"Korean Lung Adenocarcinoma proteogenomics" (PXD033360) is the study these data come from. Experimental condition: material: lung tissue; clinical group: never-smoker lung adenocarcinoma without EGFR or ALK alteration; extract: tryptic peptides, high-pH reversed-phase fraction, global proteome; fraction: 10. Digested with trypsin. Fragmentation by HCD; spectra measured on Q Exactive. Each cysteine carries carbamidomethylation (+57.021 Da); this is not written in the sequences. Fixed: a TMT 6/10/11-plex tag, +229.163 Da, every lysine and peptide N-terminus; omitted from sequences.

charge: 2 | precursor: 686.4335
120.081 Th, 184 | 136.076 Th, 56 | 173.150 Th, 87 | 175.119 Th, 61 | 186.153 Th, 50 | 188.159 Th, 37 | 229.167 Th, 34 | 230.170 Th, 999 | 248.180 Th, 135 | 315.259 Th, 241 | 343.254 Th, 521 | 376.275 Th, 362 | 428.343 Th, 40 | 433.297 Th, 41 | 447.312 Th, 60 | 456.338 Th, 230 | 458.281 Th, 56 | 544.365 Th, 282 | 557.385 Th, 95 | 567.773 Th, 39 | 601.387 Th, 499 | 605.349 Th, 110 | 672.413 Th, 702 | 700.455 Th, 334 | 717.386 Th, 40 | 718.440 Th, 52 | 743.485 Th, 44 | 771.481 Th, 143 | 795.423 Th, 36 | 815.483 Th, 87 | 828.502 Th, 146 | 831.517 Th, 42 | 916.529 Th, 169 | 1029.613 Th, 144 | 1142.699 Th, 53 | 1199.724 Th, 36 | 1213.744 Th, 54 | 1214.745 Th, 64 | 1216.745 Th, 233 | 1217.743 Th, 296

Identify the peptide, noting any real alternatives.
LLTDVGPAK (prob. 99%)

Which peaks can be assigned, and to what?
- y1, 376.28
- y2, 447.31
- y3, 544.37
- y4, 601.39
- y5, 700.46
- y6, 815.48
- y7, 916.53
- y8, 1029.61
- b1, 343.25
- b2, 456.34
- b3, 557.39
- b4, 672.41
- b5, 771.48
- b6, 828.50
- a1, 315.26
- a2, 428.34
- a5, 743.49
- whole tag, 230.17

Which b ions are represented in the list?
b1, b2, b3, b4, b5 and b6.

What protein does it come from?
Cilia- and flagella-associated protein 52 (CFAP52, Q8N1V2), residues 238 to 246.